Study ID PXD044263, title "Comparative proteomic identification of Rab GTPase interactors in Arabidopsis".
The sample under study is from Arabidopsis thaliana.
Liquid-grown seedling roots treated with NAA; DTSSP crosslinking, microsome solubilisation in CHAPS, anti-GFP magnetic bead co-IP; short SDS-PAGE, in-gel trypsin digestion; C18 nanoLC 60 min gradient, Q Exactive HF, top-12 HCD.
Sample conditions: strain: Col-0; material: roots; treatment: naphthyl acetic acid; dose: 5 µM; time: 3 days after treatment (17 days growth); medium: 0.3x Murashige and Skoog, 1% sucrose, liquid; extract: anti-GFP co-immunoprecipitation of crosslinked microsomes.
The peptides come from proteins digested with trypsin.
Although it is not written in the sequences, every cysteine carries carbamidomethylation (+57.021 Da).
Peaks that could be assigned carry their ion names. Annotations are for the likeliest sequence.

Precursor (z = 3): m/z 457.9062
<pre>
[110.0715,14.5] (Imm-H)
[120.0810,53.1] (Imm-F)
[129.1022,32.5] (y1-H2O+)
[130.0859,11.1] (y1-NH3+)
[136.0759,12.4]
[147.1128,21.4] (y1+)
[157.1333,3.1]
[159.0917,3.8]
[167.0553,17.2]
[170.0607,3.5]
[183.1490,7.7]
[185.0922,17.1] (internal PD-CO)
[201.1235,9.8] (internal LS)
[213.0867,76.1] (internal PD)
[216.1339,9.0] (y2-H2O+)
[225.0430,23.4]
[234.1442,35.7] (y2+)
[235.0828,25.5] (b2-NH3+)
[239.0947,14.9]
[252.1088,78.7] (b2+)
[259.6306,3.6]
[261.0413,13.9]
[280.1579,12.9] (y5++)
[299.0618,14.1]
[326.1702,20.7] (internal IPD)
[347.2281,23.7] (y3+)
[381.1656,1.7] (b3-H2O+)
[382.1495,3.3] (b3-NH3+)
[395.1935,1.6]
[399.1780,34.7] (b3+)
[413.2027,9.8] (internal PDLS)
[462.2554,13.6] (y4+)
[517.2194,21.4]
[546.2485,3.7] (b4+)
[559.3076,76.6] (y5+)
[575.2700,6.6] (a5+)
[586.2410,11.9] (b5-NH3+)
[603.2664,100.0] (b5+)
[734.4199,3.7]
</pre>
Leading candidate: NHFFGPIPDLSK, firm
Error: -1.1 ppm
Matched intensity: 83%
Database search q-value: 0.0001
Stretches of unproven order: N1-H2, P6-I7